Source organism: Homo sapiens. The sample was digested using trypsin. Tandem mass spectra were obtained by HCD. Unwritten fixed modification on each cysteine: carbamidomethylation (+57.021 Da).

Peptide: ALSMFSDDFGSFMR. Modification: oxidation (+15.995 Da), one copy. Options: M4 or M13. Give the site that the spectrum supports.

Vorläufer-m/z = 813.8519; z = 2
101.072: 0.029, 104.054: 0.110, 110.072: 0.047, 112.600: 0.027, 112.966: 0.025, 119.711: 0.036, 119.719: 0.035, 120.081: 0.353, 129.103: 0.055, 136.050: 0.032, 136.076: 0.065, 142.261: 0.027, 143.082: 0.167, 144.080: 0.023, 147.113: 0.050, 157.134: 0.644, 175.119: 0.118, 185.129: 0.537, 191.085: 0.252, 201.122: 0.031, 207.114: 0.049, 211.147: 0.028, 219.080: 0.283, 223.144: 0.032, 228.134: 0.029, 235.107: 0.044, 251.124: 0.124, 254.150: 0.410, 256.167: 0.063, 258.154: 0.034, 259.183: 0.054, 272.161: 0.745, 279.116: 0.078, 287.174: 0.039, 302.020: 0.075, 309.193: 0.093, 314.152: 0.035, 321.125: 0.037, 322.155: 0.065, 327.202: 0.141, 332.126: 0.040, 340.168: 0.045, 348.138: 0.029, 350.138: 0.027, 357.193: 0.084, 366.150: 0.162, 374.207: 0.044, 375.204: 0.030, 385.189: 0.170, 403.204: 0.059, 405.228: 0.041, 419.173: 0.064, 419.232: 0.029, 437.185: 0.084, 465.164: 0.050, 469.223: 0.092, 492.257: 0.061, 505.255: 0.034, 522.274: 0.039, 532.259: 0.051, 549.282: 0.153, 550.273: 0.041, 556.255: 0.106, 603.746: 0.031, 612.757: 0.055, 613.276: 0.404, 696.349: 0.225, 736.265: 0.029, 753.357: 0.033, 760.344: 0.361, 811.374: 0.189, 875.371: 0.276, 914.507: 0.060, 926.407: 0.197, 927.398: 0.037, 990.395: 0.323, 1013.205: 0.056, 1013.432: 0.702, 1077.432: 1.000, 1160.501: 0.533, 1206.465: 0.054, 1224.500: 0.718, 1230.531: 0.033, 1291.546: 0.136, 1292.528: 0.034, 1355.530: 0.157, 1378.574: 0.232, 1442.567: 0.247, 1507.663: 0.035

Localized to M13: ALSMFSDDFGSFM[Oxidation]R. y5 at 613.276, y9 at 1077.432 and y10 at 1224.500 can be explained by M13 but not by M4.

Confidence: almost certain
Peak assignments:
ion	m/z
Imm-M	104.054
Imm-F	120.081
a2	157.134
y1	175.119
b2	185.129
SM-CO internal	191.085
LS internal	201.122
FS-CO internal	207.114
SM internal	219.080
FS internal	235.107
MF-CO internal	251.124
b3-H2O	254.150
y2-CH4SO	258.154
b3	272.161
MF internal	279.116
y2	322.155
FSD-H2O internal	332.126
SMF-H2O internal	348.138
FSD internal	350.138
SMF internal	366.150
a4	375.204
b4-H2O	385.189
b4	403.204
FSDD internal	465.164
y3	469.223
y4-CH4SO	492.257
a5	522.274
b5-H2O	532.259
y5-CH4SO	549.282
b5	550.273
y4	556.255
y10-H2O^2+	603.746
y10^2+	612.757
y5	613.276
y6-CH4SO	696.349
y6	760.344
y7-CH4SO	811.374
y7	875.371
y8-CH4SO	926.407
y8	990.395
y9-CH4SO	1013.432
y9	1077.432
y10-CH4SO	1160.501
y10	1224.500
y11-CH4SO	1291.546
y11	1355.530
y12-CH4SO	1378.574
y12	1442.567